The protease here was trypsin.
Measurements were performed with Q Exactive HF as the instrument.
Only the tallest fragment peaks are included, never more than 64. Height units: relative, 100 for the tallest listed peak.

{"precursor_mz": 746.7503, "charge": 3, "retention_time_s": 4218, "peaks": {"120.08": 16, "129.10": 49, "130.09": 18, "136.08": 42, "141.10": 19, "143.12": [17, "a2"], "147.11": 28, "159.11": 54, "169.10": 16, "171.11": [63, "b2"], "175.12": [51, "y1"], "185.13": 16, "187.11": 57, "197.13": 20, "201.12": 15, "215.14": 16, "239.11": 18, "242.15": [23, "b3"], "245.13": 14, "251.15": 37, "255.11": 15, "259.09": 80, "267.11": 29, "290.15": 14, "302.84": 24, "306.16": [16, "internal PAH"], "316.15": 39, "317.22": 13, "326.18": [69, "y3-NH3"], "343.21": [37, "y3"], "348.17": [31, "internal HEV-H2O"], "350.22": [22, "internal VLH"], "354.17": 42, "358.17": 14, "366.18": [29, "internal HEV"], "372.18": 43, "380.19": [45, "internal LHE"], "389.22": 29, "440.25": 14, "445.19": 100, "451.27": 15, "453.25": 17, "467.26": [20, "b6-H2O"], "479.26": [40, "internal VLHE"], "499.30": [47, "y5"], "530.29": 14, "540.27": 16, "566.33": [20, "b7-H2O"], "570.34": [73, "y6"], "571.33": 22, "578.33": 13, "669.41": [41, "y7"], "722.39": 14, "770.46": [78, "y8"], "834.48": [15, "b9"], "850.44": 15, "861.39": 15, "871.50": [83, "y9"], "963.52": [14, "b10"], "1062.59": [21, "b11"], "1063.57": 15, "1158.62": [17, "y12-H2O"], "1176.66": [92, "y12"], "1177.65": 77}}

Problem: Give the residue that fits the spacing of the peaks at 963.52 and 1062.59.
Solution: Observed 99.07, residue mass 99.07, matched to valine (V).

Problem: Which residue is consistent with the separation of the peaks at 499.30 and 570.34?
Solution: That is a gap of 71.04, so it matches alanine (A) (residue mass 71.04).

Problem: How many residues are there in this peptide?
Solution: It has 23 residues.

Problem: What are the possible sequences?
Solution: IGAGSVVLHEVPAHTTVAGVPAR
Certainty: secure, 99%

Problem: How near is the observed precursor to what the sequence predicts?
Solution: The mass error is +0.5 ppm, as the calculated m/z is 746.7500.

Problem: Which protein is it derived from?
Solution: Serine acetyltransferase (cysE, B4F141, Proteus mirabilis), residues 220 to 242.

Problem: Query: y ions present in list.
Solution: y1, y3, y5, y6, y7, y8, y9 and y12.